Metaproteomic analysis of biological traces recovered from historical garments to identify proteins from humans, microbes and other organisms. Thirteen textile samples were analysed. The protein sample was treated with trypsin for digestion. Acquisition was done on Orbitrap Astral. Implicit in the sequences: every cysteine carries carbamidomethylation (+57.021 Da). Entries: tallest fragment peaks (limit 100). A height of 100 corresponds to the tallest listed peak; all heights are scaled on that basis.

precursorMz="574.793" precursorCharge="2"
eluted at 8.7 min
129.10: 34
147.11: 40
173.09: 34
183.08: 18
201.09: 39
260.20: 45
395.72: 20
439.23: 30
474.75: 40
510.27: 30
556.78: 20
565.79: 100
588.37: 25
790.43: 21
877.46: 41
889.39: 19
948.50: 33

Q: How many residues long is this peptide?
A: Length: 11 residues.

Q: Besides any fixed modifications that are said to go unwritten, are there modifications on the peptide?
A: None.

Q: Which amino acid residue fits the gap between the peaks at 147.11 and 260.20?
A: Delta = 113.09; match: leucine or isoleucine (L/I) (residue mass 113.08).

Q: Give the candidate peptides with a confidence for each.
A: EAASSDKAELK
Conf.: firm, 99%

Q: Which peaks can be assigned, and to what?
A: y1 = 147.11, y2 = 260.20, y5 = 588.37, y7 = 790.43, y7++ = 395.72, y8 = 877.46, y8++ = 439.23, y9 = 948.50, y9++ = 474.75, y10++ = 510.27, b2 = 201.09, b9 = 889.39, y1-H2O = 129.10, b2-H2O = 183.08, a2 = 173.09, p-H2O++ = 565.79

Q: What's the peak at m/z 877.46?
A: m/z 877.46 is assigned as y8, that is, the last 8 residues (SSDKAELK), charge 1+.

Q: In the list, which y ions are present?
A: y1, y2, y5, y7, y8, y9 and y10.